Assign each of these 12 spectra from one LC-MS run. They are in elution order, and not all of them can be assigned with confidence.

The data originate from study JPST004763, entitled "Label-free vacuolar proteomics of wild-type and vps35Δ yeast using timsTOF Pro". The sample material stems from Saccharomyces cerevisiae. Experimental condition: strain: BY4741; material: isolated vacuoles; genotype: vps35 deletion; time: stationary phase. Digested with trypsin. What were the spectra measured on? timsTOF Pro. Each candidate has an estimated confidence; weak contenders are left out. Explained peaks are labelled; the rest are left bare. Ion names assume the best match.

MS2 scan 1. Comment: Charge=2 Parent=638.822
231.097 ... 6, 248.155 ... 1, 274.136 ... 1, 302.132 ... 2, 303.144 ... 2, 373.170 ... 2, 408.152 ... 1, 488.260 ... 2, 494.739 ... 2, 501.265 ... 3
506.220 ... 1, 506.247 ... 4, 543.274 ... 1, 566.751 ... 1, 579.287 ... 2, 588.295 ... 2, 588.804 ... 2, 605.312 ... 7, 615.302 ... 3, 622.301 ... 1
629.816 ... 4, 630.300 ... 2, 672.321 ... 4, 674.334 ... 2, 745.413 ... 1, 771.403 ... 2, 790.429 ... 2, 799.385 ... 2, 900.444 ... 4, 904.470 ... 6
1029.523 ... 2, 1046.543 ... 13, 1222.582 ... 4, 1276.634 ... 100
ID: unidentified

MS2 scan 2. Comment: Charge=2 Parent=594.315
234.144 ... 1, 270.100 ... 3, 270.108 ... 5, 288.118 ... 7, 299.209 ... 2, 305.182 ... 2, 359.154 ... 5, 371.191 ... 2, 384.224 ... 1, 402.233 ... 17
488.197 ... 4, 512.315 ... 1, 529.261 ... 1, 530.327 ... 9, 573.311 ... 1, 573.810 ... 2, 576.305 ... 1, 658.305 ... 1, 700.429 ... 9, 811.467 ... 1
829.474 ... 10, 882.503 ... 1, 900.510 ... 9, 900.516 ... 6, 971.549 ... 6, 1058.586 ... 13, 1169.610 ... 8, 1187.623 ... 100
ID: not identified

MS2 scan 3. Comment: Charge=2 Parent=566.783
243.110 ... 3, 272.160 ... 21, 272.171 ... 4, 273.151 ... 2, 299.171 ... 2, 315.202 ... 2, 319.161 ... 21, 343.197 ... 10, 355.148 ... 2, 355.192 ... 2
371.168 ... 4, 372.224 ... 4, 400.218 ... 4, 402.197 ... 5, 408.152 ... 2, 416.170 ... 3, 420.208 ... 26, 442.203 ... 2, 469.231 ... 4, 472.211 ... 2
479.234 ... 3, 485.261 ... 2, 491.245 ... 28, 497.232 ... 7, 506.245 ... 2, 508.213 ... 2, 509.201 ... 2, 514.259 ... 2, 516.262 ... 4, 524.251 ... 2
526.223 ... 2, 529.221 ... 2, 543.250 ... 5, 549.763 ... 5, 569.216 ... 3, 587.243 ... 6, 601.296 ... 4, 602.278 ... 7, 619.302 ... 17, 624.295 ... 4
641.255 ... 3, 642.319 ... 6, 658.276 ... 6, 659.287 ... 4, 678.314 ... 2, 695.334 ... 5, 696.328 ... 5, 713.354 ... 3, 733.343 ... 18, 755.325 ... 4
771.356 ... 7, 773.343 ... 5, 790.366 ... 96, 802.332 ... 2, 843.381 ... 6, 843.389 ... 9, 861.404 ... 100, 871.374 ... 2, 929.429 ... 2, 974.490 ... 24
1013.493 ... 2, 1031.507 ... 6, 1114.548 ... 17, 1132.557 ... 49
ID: unassigned
Seems to contain ions of: TGLAGNQATNGK, charge 2, m/z 566.29; its peaks: 272.160 -> b(3), 343.197 -> b(4), 400.218 -> b(5), 514.259 -> b(6), 642.319 -> b(7), 713.354 -> b(8)

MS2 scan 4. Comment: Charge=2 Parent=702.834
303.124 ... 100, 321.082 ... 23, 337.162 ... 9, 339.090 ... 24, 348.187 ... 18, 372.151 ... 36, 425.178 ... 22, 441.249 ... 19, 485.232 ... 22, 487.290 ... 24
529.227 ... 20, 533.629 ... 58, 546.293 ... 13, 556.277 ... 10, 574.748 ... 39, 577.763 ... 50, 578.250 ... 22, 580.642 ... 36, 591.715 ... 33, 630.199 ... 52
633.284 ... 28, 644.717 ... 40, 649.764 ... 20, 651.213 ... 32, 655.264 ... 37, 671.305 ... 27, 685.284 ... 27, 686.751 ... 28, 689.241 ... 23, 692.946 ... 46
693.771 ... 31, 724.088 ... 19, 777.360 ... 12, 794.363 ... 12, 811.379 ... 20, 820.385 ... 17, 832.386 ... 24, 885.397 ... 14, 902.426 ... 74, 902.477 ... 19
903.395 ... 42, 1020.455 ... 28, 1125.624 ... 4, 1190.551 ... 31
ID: unknown

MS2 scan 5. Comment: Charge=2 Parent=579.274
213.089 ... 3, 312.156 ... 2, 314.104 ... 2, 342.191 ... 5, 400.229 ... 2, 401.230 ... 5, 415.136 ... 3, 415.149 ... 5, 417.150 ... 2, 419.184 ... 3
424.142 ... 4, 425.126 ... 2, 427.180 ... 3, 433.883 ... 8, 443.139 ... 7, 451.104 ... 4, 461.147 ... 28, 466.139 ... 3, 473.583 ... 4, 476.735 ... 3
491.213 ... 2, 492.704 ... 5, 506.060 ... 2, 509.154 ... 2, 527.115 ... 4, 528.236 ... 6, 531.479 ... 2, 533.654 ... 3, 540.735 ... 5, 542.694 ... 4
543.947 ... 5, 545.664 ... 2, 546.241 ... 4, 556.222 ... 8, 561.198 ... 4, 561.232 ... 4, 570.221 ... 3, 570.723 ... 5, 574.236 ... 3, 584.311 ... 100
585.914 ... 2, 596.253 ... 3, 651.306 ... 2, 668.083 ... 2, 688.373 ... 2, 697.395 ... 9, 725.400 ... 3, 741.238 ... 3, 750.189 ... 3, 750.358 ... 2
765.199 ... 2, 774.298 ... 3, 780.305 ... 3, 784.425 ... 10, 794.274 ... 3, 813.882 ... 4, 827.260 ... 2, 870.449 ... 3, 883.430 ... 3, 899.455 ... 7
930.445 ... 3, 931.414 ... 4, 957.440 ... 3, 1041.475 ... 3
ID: no confident match

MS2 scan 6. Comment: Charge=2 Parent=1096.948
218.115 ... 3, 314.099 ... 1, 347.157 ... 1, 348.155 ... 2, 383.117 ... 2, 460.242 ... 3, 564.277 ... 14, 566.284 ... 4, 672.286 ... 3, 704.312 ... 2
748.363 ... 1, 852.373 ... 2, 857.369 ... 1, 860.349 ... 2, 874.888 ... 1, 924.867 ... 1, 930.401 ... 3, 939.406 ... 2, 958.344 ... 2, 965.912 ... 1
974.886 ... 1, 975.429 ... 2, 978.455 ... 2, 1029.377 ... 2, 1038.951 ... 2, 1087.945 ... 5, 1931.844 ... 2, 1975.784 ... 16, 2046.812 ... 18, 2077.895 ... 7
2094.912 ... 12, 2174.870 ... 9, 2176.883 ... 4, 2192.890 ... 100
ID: no peptide assigned

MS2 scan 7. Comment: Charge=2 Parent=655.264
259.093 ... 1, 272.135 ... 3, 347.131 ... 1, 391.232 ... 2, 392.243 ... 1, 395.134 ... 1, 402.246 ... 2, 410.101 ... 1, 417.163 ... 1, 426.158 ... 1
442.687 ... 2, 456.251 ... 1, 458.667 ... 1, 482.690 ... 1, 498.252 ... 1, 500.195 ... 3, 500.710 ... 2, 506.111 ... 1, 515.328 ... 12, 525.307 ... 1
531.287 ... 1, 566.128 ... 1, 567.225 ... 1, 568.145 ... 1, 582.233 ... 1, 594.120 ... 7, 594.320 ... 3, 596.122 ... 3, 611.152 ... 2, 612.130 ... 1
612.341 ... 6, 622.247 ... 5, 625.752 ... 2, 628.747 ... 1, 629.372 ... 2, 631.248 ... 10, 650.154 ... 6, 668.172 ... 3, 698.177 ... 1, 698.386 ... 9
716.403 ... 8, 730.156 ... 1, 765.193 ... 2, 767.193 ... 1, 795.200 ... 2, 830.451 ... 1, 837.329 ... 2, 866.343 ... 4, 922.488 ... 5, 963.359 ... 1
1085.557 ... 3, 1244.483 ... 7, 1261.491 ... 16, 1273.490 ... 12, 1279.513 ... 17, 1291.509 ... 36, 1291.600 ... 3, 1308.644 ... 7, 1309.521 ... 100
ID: no peptide assigned

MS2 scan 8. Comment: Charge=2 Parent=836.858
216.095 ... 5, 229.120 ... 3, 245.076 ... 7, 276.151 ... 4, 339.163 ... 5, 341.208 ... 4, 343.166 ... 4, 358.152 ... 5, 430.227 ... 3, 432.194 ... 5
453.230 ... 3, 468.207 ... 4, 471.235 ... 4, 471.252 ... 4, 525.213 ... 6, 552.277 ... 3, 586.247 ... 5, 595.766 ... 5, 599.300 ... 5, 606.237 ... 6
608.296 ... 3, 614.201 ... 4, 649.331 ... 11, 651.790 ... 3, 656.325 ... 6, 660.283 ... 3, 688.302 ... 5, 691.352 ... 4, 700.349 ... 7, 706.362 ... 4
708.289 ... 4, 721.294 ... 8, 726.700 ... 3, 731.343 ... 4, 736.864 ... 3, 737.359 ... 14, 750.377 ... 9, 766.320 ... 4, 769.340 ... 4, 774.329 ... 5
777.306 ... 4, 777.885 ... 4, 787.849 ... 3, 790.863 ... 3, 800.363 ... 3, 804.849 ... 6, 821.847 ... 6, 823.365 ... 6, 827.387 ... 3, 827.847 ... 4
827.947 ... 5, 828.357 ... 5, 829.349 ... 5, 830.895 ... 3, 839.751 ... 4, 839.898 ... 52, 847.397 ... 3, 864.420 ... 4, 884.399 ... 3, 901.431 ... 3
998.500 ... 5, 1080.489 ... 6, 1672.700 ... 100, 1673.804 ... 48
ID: no peptide assigned

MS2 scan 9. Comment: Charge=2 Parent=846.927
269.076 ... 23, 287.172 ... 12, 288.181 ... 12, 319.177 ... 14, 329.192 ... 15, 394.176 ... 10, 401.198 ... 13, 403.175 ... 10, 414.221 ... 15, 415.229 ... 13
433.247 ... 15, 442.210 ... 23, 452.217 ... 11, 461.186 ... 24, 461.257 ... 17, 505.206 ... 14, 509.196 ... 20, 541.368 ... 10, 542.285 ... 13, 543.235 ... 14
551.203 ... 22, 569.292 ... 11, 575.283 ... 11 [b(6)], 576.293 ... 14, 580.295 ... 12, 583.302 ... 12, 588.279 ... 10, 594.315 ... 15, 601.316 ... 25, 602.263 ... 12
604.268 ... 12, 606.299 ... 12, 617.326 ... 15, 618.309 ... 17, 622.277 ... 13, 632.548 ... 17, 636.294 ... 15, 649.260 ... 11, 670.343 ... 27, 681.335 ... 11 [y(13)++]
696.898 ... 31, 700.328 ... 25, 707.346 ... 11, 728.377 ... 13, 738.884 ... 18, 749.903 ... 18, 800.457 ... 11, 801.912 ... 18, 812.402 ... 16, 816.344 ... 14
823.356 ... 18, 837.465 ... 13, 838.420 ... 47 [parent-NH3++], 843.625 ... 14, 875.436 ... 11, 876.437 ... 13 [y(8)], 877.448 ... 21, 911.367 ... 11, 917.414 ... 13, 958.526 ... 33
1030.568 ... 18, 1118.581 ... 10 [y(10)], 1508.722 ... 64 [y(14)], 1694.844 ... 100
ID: ALFGADELGSDEISIR
Estimated confidence: uncertain, 60%

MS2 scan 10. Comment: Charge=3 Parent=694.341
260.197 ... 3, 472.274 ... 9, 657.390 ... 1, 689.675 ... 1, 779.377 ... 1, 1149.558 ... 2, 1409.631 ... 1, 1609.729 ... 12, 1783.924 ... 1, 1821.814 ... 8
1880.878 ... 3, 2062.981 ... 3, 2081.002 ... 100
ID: unassigned

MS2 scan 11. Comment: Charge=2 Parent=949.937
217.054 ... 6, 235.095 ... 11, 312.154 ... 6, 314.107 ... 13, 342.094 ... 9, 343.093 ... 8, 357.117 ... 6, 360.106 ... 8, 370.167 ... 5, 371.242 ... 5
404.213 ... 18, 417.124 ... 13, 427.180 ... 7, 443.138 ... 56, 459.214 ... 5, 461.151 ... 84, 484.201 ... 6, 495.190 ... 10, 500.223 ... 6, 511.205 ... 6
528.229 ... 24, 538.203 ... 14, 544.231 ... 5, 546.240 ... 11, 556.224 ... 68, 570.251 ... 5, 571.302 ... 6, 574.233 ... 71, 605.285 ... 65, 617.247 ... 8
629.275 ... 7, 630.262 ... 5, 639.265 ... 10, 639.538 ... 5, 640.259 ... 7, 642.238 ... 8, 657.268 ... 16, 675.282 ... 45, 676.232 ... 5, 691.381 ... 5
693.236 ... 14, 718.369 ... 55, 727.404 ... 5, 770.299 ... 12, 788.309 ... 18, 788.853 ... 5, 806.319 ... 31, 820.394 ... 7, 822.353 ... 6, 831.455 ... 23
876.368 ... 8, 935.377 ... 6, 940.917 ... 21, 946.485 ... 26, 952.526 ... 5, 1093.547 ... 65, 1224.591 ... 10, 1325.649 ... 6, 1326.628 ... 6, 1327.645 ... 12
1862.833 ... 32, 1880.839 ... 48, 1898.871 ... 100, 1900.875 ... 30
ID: unidentified

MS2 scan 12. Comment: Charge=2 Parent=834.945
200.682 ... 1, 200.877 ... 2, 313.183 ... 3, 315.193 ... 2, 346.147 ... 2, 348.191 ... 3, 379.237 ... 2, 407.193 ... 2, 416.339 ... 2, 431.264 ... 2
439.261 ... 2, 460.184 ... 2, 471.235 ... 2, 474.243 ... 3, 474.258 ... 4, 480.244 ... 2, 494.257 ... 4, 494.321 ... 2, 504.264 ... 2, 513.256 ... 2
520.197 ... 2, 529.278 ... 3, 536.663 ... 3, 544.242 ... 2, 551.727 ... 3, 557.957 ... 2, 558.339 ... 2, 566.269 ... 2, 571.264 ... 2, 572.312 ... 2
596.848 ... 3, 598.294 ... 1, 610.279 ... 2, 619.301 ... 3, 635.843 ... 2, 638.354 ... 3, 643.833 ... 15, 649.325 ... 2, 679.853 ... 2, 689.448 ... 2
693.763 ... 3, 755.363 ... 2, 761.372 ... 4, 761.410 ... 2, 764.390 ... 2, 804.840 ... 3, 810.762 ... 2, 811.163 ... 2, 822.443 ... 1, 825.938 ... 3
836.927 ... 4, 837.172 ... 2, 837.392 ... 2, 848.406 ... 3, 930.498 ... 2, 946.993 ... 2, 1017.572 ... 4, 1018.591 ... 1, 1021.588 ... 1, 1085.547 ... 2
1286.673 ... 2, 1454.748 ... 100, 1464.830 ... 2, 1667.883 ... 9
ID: unidentified